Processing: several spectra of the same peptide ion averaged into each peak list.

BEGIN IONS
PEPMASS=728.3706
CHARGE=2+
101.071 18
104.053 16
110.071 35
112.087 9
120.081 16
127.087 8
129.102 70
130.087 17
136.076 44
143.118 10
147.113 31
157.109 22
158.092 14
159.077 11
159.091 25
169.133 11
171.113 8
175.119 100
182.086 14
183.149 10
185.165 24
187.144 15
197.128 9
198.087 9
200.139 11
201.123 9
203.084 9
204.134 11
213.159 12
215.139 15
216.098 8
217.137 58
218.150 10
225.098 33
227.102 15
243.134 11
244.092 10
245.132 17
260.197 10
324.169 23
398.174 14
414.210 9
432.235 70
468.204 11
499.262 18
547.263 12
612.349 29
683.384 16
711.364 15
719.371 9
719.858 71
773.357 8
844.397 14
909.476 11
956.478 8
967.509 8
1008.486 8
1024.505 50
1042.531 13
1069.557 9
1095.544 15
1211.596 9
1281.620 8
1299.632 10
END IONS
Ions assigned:
y1	175.119
y3	432.235
y4	547.263
y6	773.357
y7	844.397
y9	1042.531
y11	1299.632
b3	414.210
b5	612.349
b6	683.384
b8	909.476
b9	1024.505
b10	1095.544
b11	1281.620
y1-H2O	157.109
y1-NH3	158.092
parent-H2O²⁺	719.371
parent-NH3²⁺	719.858
imm Q	101.071
imm R-NH3	112.087
imm W	159.091
Candidate: RQEVVAPEDAWR (almost certain)
PTMs: none
Elemental formula: C63H98N20O20
Calculated monoisotopic mass: 1454.7266 Da
Bonds covered: 8 of 11
Protein: Ribonuclease D (rnd, P09155)
Location: 190-201
Residues whose order the peaks leave open: Q2-E3, P7-E8

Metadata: Sample source (organism): Escherichia coli. Ion dissociation was performed by HCD.